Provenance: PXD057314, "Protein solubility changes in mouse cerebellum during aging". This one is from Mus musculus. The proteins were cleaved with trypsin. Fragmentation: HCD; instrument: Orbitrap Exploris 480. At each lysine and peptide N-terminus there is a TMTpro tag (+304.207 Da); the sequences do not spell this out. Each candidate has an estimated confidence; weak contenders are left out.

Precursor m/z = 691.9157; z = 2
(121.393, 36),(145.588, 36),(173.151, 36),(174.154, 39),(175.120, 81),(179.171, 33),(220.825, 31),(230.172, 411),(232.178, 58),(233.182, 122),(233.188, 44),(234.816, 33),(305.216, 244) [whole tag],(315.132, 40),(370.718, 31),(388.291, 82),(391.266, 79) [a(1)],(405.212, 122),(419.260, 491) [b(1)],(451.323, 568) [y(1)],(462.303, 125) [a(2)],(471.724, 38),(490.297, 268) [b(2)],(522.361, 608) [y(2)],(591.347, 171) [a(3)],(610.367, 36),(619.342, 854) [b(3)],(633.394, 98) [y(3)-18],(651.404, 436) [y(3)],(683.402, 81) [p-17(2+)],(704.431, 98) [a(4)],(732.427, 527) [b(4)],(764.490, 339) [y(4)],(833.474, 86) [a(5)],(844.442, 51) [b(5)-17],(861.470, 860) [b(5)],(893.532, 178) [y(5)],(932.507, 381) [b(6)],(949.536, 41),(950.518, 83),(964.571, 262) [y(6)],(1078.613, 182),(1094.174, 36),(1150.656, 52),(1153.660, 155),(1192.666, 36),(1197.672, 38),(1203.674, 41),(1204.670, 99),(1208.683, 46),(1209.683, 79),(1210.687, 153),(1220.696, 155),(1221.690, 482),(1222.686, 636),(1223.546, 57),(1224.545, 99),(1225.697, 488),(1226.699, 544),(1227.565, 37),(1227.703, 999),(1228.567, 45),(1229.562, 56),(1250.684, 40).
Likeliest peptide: NAELEAK
Confidence in the match: firm
Mods: only the fixed ones
Chemical formula: C48[13C]14H105N11[15N]4O19
Mass error: +7.7 ppm
Cleavages seen: 6 of 6
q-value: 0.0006
Taxon: Mus musculus
Neutral mass: 1381.817 Da